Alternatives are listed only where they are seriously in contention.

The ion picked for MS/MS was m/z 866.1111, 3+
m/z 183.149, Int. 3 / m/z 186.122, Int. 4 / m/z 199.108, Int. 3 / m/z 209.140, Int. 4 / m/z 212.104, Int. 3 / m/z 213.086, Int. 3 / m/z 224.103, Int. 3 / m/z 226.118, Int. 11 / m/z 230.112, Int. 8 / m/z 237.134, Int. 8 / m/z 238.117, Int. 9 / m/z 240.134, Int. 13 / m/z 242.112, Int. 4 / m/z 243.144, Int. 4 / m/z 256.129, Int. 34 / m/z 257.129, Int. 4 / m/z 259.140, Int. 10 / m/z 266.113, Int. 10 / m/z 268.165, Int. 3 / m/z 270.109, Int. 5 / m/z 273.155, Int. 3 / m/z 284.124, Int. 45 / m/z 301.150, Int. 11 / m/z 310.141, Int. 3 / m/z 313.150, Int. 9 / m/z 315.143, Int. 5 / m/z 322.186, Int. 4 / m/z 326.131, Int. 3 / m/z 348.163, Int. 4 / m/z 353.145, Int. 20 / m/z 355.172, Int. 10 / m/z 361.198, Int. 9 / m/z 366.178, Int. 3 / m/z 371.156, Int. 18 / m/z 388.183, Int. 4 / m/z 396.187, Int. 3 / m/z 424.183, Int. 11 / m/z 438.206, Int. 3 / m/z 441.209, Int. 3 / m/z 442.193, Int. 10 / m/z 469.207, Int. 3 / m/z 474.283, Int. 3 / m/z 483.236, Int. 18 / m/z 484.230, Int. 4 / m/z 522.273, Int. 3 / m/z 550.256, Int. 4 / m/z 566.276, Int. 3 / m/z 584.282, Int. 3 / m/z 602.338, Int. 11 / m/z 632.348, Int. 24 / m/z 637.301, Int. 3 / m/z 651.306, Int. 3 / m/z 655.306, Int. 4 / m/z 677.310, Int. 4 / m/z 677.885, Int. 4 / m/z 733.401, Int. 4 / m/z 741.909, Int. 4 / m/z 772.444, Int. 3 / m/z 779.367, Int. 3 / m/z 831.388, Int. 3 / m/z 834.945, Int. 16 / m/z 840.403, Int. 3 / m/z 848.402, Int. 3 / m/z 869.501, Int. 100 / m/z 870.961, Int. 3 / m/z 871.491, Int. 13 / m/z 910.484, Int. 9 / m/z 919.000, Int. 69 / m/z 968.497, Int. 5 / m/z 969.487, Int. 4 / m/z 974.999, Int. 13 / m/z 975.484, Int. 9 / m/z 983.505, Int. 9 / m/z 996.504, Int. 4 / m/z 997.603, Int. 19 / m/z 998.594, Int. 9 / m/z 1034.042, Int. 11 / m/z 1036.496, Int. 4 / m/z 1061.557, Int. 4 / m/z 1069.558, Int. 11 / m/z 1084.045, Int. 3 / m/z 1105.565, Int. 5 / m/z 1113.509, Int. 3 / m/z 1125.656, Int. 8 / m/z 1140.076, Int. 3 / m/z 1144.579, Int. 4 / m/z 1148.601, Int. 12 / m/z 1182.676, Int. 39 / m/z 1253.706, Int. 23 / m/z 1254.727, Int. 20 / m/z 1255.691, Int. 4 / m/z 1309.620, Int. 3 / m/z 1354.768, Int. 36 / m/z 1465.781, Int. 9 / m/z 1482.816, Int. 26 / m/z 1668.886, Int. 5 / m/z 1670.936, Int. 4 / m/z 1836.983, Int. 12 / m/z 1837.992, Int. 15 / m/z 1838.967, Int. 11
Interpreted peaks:
* 361.198 = y2
* 474.283 = y3
* 602.338 = y4
* 772.444 = y6
* 869.501 = y7
* 997.603 = y8
* 1125.656 = y9
* 1182.676 = y10
* 1253.706 = y11
* 1354.768 = y12
* 677.885 = y12++
* 1482.816 = y13
* 741.909 = y13++
* 1668.886 = y14
* 834.945 = y14++
* 1836.983 = y16
* 919.000 = y16++
* 983.505 = y17++
* 1034.042 = y18++
* 1069.558 = y19++
* 1148.601 = y21++
* 301.150 = b2
* 388.183 = b3
* 230.112 = b4++
* 1465.781 = y13-NH3
* 733.401 = y13-NH3++
* 910.484 = y16-NH3++
* 974.999 = y17-NH3++
* 1140.076 = y21-NH3++
* 284.124 = b2-NH3
* 371.156 = b3-NH3
* 441.209 = b4-H2O
* 442.193 = b4-NH3
* 273.155 = a2
* 268.165 = PGL internal
* 315.143 = WQ internal
* 483.236 = PAWQ internal
* 584.282 = PAWQT internal
* 1837.992 = y16 M+1
Possible sequences:
#1 K[Carbamyl]ESAATEPAWQTAGQKPGLQIWR (90%)
Chemical formula: C115H178N34O35; Precursor mass error: -3.0 ppm; Cleavages seen: 18 of 22; Neutral mass: 2595.311 Da

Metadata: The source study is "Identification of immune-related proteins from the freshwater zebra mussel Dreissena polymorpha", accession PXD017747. Sample origin: Dreissena polymorpha. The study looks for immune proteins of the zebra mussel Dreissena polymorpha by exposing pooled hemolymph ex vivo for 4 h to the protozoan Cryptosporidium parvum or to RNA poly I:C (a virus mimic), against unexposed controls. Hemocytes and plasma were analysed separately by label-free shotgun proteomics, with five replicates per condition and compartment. The digestion used trypsin. Instrument for these spectra: Q Exactive HF.